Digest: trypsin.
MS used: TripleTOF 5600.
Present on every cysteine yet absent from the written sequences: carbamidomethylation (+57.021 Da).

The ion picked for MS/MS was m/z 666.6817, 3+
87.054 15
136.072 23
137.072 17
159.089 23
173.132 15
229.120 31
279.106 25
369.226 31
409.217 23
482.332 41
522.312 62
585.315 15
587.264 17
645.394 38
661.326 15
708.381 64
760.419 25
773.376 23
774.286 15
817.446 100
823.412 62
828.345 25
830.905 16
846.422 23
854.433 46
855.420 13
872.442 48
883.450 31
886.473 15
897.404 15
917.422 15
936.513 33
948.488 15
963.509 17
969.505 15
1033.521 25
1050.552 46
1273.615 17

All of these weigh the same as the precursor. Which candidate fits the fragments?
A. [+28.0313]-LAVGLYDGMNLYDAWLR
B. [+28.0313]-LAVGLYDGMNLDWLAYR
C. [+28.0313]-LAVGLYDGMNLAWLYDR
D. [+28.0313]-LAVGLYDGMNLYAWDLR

B, [+28.0313]-LAVGLYDGMNLDWLAYR. The b and y ion matches total 7 for A, 10 for B, 7 for C and 7 for D.

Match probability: 90%
Labelled peaks:
- 87.054: N immonium
- 159.089: W immonium
- 229.120: int. LD
- 409.217: y3
- 482.332: b5
- 522.312: y4
- 645.394: b6
- 708.381: y5
- 760.419: b7
- 817.446: b8
- 823.412: y6
- 948.488: b9
- 1033.521: y8-NH3
- 1050.552: y8
- 1273.615: b12-NH3